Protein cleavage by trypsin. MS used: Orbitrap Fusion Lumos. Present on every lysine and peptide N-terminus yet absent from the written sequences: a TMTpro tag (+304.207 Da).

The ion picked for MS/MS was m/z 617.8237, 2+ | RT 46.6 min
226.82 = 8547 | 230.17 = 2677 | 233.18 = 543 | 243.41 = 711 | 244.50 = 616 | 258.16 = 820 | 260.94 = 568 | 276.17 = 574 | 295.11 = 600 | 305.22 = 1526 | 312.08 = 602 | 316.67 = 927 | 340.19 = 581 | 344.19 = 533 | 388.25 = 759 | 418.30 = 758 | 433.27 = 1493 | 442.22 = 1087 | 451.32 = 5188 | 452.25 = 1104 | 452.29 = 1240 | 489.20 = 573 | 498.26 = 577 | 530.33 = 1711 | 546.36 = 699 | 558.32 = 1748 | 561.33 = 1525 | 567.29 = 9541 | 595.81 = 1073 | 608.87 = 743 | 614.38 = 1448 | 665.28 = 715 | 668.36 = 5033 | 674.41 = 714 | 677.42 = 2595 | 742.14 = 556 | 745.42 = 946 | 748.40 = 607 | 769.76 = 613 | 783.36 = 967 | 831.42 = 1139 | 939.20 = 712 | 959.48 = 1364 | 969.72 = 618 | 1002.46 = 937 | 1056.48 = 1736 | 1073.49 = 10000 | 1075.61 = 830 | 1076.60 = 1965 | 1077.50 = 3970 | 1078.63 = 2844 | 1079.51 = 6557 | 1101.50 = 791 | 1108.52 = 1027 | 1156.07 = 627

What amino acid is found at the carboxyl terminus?
R = arginine.

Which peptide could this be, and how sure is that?
FTDYQTR
Posterior probability: 85%

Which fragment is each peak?
y(4) (567.29) | b(3) (668.36) | whole tag (305.22) | b(5) (959.48) | b(1) (452.29) | b(4) (831.42) | y(6) (783.36) | y(2)-H2O (258.16) | y(5)-NH3 (665.28) | y(2) (276.17)

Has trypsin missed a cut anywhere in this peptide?
It has none.